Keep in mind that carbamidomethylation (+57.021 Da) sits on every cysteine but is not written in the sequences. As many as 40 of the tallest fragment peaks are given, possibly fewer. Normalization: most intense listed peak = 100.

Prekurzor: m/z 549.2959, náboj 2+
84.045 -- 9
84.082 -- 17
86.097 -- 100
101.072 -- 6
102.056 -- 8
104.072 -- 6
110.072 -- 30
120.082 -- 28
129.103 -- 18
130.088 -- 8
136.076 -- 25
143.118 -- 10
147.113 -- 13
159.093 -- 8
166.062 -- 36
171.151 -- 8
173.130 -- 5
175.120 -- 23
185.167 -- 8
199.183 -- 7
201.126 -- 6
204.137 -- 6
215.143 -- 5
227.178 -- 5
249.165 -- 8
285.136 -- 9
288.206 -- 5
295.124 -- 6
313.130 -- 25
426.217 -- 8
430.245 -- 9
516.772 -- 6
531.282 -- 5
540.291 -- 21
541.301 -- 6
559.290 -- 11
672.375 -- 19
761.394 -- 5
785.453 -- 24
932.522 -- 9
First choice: (+27.99)-HFLIETGPR 90%
Elemental formula: C50H76N14O14
Monoisotopic mass: 1096.5665 Da
Precursor error: +9.7 ppm
Matched intensity: 68%
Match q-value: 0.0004
From protein: Tensin-1 (TNS1, Q9HBL0)
Protein's organism: Homo sapiens
Labelled peaks: 84.045 = immonium E-H2O | 86.097 = immonium L/I | 102.056 = immonium E | 110.072 = immonium H | 120.082 = immonium F | 166.062 = b1+ | 175.120 = y1+ | 199.183 = internal LI-CO | 227.178 = internal LI | 285.136 = a2+ | 295.124 = b2-H2O+ | 313.130 = b2+ | 426.217 = b3+ | 430.245 = y4+ | 540.291 = precursor-H2O++ | 559.290 = y5+ | 672.375 = y6+ | 785.453 = y7+ | 932.522 = y8+

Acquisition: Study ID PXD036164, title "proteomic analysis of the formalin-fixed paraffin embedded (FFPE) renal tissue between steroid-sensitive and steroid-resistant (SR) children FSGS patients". The sample was prepared from Homo sapiens. Experimental condition: material: kidney biopsy, formalin-fixed paraffin-embedded; clinical group: focal segmental glomerulosclerosis (children). Proteolysis was carried out with trypsin. For these measurements the instrument was Q Exactive HF and fragmentation was done by HCD.